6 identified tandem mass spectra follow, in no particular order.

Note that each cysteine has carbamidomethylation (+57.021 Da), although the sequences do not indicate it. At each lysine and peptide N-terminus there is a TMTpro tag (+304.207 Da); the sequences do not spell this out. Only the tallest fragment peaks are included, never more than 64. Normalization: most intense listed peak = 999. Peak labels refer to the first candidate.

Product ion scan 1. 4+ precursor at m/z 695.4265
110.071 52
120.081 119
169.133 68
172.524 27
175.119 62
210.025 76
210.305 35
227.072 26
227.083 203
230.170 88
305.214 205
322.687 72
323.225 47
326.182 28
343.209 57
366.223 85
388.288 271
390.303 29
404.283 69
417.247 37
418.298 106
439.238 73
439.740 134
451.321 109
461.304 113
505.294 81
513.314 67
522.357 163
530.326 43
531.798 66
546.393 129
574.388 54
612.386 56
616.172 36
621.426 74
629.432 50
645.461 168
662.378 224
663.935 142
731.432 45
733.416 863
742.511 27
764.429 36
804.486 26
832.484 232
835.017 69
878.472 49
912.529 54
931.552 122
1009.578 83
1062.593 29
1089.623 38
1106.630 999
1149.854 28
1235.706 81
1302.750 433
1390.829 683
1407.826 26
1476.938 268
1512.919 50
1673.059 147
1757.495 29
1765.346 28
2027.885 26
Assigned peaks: 175.12 is y1, 343.21 is y3, 513.31 is y5, 612.39 is y6, 912.53 is y10, 1009.58 is y11, 505.29 is y11 2+, 1106.63 is y12, 1302.75 is y14, 404.28 is b1, 461.30 is b2, 662.38 is b4, 733.42 is b5, 832.48 is b6, 931.55 is b7, 1476.94 is b9, 1673.06 is b11, 326.18 is y3-NH3, 530.33 is b3-H2O, 804.49 is a6, 546.39 is int(LK), 629.43 is int(KPV), 645.46 is int(VLK), 742.51 is int(VLKP), 305.21 is cleaved tag
Assignment: VGSNAVVLKPVPPGATAVGIPAR
Estimated probability: 99%

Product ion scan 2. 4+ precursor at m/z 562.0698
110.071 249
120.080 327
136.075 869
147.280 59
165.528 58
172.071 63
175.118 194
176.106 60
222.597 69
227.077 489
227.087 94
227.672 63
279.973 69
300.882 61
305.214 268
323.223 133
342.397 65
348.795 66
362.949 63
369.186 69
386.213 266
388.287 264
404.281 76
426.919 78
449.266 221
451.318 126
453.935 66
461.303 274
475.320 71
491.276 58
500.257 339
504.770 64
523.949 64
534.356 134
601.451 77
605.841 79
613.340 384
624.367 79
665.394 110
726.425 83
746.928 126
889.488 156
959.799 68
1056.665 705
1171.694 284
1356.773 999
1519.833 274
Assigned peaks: 175.12 is y1, 386.21 is y3, 500.26 is y4, 613.34 is y5, 726.43 is y6, 889.49 is y7, 404.28 is b1, 461.30 is b2, 624.37 is b3, 1056.67 is b4, 1171.69 is b5, 1356.77 is b7, 1519.83 is b8, 369.19 is y3-NH3, 136.08 is immonium Y, 305.21 is cleaved tag
Assignment: VGYKDGQYLLNPNR
Estimated probability: 99%

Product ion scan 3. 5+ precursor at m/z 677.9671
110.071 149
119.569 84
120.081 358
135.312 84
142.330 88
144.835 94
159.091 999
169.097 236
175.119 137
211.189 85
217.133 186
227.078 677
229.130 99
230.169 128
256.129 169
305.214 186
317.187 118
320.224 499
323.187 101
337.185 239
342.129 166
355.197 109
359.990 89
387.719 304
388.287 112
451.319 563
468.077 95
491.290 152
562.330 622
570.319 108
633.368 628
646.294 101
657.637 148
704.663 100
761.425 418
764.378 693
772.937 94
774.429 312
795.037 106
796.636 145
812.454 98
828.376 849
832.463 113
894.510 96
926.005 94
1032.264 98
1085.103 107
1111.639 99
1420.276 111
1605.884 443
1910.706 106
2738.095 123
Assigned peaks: 175.12 is y1, 828.38 is y8, 491.29 is b1, 562.33 is b2, 633.37 is b3, 761.43 is b4, 832.46 is b5, 1605.88 is b9, 764.38 is y8-CH4SO, 1420.28 is b23-NH3 2+, 169.10 is int(AP), 256.13 is int(PAS), 342.13 is int(PDE), 355.20 is int(PASV), 774.43 is int(PDEK), 110.07 is immonium H, 120.08 is immonium F, 159.09 is immonium W, 305.21 is cleaved tag
Assignment: WAAQAPDEKPFPASVIGLAPSGGAM(+15.99)HR
Estimated probability: 90%

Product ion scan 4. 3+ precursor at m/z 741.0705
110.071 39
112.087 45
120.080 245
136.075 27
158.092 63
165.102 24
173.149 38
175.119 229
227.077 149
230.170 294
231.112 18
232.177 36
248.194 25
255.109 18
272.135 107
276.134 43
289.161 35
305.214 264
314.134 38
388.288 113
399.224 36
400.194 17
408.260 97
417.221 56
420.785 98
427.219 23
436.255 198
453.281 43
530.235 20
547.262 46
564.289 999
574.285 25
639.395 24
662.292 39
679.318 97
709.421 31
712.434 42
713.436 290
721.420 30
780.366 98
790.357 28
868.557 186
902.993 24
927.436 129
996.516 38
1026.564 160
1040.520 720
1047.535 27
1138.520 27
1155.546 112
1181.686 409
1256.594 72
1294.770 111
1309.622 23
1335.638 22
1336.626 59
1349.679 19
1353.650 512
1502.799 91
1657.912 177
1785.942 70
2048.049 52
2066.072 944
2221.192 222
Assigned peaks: 175.12 is y1, 289.16 is y2, 417.22 is y3, 564.29 is y4, 679.32 is y5, 780.37 is y6, 927.44 is y7, 1040.52 is y8, 1155.55 is y9, 1256.59 is y10, 1353.65 is y11, 1785.94 is y12, 436.26 is b1, 868.56 is b2, 1181.69 is b5, 1294.77 is b6, 721.42 is b7 2+, 1657.91 is b9, 902.99 is b10 2+, 158.09 is y1-NH3, 272.14 is y2-NH3, 400.19 is y3-NH3, 547.26 is y4-NH3, 662.29 is y5-NH3, 1138.52 is y9-NH3, 1335.64 is y11-H2O, 1336.63 is y11-NH3, 408.26 is a1, 2221.19 is precursor, 276.13 is int(FQ), 314.13 is int(PTD), 427.22 is int(PTDL), 574.29 is int(PTDLF), 112.09 is immonium R-NH3, 120.08 is immonium F, 305.21 is cleaved tag
Assignment: MKPTDLFTDFQNR
Estimated probability: 99%

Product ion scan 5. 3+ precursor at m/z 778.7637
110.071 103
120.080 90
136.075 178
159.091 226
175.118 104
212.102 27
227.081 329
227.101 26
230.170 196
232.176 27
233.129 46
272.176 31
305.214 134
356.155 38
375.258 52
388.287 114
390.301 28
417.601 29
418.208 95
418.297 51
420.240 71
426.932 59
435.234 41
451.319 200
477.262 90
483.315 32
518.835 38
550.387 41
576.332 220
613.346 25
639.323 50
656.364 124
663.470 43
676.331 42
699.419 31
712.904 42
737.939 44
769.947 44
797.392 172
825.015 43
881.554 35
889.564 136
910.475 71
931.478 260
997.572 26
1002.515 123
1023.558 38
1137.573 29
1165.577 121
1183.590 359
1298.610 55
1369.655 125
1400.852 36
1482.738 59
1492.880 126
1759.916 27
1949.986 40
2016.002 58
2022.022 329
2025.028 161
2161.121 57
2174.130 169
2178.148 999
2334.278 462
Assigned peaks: 175.12 is y1, 435.23 is y3, 639.32 is y5, 797.39 is y7, 910.48 is y8, 1023.56 is y9, 1183.59 is y10, 1298.61 is y11, 1369.66 is y12, 1482.74 is y13, 420.24 is b1, 483.32 is b3 2+, 518.84 is b4 2+, 656.36 is b6 2+, 712.90 is b7 2+, 418.21 is y3-NH3, 1165.58 is y10-H2O, 676.33 is y12-H2O 2+, 2334.28 is precursor, 120.08 is immonium F, 136.08 is immonium Y, 305.21 is cleaved tag
Assignment: DKLADCLIGTGFPYR
Estimated probability: 99%

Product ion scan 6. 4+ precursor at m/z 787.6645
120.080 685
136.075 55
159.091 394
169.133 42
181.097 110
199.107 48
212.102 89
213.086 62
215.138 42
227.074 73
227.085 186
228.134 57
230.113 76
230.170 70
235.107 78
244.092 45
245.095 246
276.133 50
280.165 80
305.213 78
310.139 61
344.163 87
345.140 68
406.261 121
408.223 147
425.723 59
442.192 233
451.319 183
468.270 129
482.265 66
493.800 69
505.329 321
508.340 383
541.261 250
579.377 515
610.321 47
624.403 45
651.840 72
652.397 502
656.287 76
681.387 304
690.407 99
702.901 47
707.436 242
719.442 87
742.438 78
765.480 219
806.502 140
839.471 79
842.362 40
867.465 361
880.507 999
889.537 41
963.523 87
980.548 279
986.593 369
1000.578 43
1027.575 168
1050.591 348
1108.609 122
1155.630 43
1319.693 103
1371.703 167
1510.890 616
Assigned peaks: 451.32 is y1, 508.34 is y2, 579.38 is y3, 707.44 is y4, 806.50 is y5, 1050.59 is y7, 406.26 is b1, 505.33 is b2, 652.40 is b3, 765.48 is b4, 880.51 is b5, 1027.58 is b6, 1155.63 is b7, 1371.70 is b9, 690.41 is y4-NH3, 889.54 is y6-CH4SO, 986.59 is y7-CH4SO, 610.32 is y8-NH3 2+, 624.40 is a3, 181.10 is int(PT-H2O), 199.11 is int(PT), 212.10 is int(QT-H2O), 213.09 is int(DP), 228.13 is int(VQ), 230.11 is int(QT), 244.09 is int(EN), 245.10 is int(PM(+15.99)), 276.13 is int(FQ), 344.16 is int(PM(+15.99)V), 345.14 is int(QTD), 442.19 is int(QTDP), 541.26 is int(PTENV), 120.08 is immonium F, 159.09 is immonium W, 305.21 is cleaved tag
Assignment: TVFLDFQTDPTENVWPM(+15.99)VQAGK
Estimated probability: 99%

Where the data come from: Proteins were subjected to digestion with trypsin. Acquired on Orbitrap Exploris 480. These are deconvoluted peaks, so an ion of higher charge, the precursor included, can appear at its 1+ m/z.